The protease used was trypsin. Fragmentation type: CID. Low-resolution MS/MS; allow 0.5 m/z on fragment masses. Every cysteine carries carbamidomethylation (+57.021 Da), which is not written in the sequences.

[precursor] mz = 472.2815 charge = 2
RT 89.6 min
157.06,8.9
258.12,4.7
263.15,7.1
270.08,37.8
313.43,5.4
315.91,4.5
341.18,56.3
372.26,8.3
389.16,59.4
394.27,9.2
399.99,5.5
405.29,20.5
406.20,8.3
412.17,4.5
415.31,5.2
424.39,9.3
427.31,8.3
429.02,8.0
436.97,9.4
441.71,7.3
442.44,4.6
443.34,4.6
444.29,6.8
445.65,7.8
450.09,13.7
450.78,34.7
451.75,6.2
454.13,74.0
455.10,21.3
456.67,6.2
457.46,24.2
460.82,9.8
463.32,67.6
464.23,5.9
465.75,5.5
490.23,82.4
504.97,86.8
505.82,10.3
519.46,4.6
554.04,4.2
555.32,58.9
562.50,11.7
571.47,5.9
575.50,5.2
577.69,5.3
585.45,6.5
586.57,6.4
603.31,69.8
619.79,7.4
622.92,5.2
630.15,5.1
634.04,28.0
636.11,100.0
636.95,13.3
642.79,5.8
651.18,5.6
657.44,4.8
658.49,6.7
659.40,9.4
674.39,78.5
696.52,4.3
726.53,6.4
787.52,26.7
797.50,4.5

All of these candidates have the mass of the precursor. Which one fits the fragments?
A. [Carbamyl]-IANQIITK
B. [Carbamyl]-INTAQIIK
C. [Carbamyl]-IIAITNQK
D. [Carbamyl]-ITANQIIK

C. Matched b and y ion counts: 5 for A, 7 for B, 12 for C and 7 for D.

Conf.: 90%
Annotation: 389.16 [y3], 490.23 [y4], 603.31 [y5], 674.39 [y6], 787.52 [y7], 394.27 [y7++], 157.06 [b1], 270.08 [b2], 341.18 [b3], 454.13 [b4], 555.32 [b5], 797.50 [b7], 258.12 [y2-NH3], 463.32 [parent-H2O++], 455.10 [b4 13C]